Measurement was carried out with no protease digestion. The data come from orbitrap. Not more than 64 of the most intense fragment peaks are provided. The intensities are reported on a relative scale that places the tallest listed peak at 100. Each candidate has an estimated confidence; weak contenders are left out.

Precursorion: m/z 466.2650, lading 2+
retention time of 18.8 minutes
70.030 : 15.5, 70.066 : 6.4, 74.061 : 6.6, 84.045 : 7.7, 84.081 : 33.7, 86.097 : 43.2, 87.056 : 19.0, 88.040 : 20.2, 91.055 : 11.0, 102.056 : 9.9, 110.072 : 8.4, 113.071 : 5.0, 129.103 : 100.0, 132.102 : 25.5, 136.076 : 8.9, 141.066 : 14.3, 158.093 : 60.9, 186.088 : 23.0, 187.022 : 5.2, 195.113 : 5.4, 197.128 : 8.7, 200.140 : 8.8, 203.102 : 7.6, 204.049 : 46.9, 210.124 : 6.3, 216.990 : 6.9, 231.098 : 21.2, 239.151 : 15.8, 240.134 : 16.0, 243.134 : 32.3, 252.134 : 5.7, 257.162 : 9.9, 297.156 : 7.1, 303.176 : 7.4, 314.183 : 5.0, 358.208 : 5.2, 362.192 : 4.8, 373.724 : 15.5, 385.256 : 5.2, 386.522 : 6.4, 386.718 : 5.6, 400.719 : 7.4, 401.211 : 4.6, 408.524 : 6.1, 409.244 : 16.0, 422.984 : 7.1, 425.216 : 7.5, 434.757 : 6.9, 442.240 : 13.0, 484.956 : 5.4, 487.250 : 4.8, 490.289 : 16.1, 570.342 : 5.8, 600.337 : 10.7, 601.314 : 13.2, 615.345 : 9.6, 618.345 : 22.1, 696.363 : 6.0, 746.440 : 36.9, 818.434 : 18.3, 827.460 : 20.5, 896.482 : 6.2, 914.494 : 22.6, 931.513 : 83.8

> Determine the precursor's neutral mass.
930.515 Da = 2 × (m/z − 1.00728).

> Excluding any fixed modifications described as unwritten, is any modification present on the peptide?
Nope.

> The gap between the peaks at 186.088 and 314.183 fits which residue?
The gap amounts to 128.095; the matching residue is lysine (K) at residue mass 128.095.

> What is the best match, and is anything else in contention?
1) NAKQKTEL (prob. 99%)

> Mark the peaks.
132.102 -> y1, 362.192 -> y3, 490.289 -> y4, 618.345 -> y5, 746.440 -> y6, 373.724 -> y6^2, 409.244 -> y7^2, 186.088 -> b2, 314.183 -> b3, 442.240 -> b4, 570.342 -> b5, 400.719 -> b7^2, 243.134 -> y2-H2O, 600.337 -> y5-H2O, 601.314 -> y5-NH3, 297.156 -> b3-NH3, 425.216 -> b4-NH3, 87.056 -> a1, 158.093 -> a2, 358.208 -> int QKT, 385.256 -> int KQK, 487.250 -> int QKTE, 74.061 -> immonium T, 84.045 -> immonium E-H2O, 84.081 -> immonium K-NH3, 86.097 -> immonium L/I, 102.056 -> immonium E